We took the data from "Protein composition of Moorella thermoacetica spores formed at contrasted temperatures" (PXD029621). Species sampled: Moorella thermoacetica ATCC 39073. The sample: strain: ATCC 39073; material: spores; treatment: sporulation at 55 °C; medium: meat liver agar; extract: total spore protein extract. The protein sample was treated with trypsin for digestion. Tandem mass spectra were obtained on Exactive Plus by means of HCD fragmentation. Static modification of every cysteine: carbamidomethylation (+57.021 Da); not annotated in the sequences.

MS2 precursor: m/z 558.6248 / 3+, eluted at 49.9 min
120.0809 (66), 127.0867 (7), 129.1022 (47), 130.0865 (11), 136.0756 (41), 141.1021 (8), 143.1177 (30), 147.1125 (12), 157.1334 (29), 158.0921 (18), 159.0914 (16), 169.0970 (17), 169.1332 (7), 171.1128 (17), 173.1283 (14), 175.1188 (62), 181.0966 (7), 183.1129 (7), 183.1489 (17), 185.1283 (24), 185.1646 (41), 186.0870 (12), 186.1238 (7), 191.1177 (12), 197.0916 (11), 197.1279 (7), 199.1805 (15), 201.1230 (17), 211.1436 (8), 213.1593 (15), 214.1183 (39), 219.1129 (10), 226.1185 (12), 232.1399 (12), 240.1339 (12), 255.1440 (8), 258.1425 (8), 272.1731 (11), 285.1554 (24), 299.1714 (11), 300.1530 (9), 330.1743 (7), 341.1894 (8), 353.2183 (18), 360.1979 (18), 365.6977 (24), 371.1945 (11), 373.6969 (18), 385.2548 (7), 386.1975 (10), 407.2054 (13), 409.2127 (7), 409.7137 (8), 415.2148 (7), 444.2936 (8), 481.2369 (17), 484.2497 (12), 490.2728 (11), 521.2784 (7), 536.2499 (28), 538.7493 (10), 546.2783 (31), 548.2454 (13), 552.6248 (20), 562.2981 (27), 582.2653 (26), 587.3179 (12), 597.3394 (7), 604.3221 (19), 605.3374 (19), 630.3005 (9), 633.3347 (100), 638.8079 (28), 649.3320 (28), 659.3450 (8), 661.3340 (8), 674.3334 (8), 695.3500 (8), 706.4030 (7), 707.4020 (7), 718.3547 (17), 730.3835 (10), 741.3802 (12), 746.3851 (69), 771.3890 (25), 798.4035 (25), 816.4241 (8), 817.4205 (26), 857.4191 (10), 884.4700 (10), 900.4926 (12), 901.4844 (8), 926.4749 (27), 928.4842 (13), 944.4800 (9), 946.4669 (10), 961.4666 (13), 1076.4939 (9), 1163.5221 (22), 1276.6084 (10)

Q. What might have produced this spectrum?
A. YRLEAPPTPLETMR
Posterior probability: 0.90
Competing matches: nothing close

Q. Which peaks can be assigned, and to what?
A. 175.1188 = y1 | 407.2054 = y3 | 536.2499 = y4 | 649.3320 = y5 | 746.3851 = y6 | 373.6969 = y6++ | 944.4800 = y8 | 521.2784 = y9++ | 562.2981 = b4 | 633.3347 = b5 | 730.3835 = b6 | 365.6977 = b6++ | 928.4842 = b8 | 158.0921 = y1-NH3 | 415.2148 = y7-H2O++ | 926.4749 = y8-H2O | 741.3802 = b13-H2O++ | 605.3374 = a5 | 900.4926 = a8 | 552.6248 = precursor-H2O+++ | 136.0756 = Imm-Y

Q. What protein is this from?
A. Radical SAM (Moth_2294, Q2RG58), residues 255 to 268; the same sequence is also encoded elsewhere (other genes: 2).

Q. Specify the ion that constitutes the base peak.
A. m/z 633.3347 is identified as b5, representing the first 5 residues (YRLEA), charge 1+.

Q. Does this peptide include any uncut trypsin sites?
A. 1; cleavage was missed after R2.

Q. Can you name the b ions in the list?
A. b4, b5, b6 and b8.